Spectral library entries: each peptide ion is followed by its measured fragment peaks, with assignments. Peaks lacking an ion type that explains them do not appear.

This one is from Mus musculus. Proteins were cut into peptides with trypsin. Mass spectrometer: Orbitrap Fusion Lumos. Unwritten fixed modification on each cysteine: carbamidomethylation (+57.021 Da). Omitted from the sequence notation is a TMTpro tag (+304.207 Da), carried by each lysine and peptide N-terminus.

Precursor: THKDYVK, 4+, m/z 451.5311
mass=110.072, height=100 Imm-H
mass=136.076, height=25 Imm-Y
mass=263.160, height=5 b2-H2O 2+
mass=272.165, height=23 b2 2+
mass=305.216, height=60 cleaved tag
mass=325.881, height=9 b3 3+
mass=364.223, height=100 b4 3+
mass=378.268, height=9 a1
mass=406.263, height=57 b1
mass=434.294, height=8 y1-NH3
mass=488.313, height=4 b3 2+
mass=515.332, height=4 a2
mass=543.325, height=8 b2
mass=545.831, height=25 b4 2+
mass=548.341, height=12 internal-KD
mass=550.391, height=31 y2
mass=627.364, height=6 b5 2+
mass=630.897, height=3 y5 2+
mass=685.403, height=3 internal-HKD
mass=713.453, height=15 y3
mass=810.464, height=2 y4-H2O
mass=828.485, height=10 y4
Match probability: 98%

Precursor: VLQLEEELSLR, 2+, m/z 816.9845
mass=101.072, height=50 Imm-Q
mass=175.120, height=100 y1
mass=305.217, height=73 cleaved tag
mass=376.290, height=65 a1
mass=404.285, height=56 b1
mass=488.326, height=46 y4
mass=517.374, height=39 b2
mass=600.342, height=34 y5-NH3
mass=617.369, height=47 y5
mass=645.431, height=60 b3
mass=746.408, height=48 y6
mass=875.446, height=37 y7
mass=988.530, height=39 y8
mass=1145.657, height=32 b7
mass=1229.683, height=73 y10
Match probability: 99%

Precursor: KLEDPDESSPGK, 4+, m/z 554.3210
mass=102.055, height=20 Imm-E
mass=213.090, height=11 internal-DP
mass=303.202, height=56 y3 2+
mass=305.216, height=16 cleaved tag
mass=369.265, height=14 b1 2+
mass=425.808, height=17 b2 2+
mass=451.324, height=28 y1
mass=490.328, height=24 b3 2+
mass=508.343, height=70 y2
mass=547.841, height=100 b4 2+
mass=605.397, height=41 y3
mass=653.883, height=37 b6 2+
mass=718.408, height=14 b7 2+
mass=752.912, height=12 b8-H2O 2+
Match probability: 99%

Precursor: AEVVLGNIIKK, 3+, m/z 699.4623
mass=305.216, height=68 cleaved tag
mass=376.254, height=18 b1
mass=451.323, height=100 y1
mass=505.293, height=45 b2
mass=576.369, height=10 a3
mass=604.368, height=51 b3
mass=703.432, height=52 b4
mass=816.513, height=16 b5
mass=883.616, height=20 y2
mass=987.583, height=28 b7
mass=996.718, height=11 y3
mass=1100.676, height=10 b8
mass=1280.853, height=12 y6
Match probability: 99%

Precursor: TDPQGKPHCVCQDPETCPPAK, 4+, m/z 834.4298
mass=235.119, height=8 internal-PH
mass=305.217, height=11 cleaved tag
mass=310.142, height=5 internal-PET-H2O
mass=310.209, height=45 y3 2+
mass=328.154, height=7 internal-PET
mass=358.737, height=78 y4 2+
mass=406.264, height=10 b1
mass=451.322, height=35 y1
mass=521.291, height=83 b2
mass=543.966, height=9 b9 3+
mass=576.987, height=6 b10 3+
mass=618.367, height=43 b6 2+
mass=619.414, height=87 y3
mass=711.358, height=39 b13 3+
mass=716.466, height=100 y4
mass=735.427, height=8 b8 2+
mass=746.402, height=5 b4
mass=786.719, height=8 b15 3+
mass=815.446, height=9 b9 2+
mass=864.984, height=5 b10 2+
mass=876.497, height=7 y5
mass=1009.020, height=6 b12 2+
mass=1066.528, height=21 b13 2+
mass=1235.729, height=9 b6
Match probability: 99%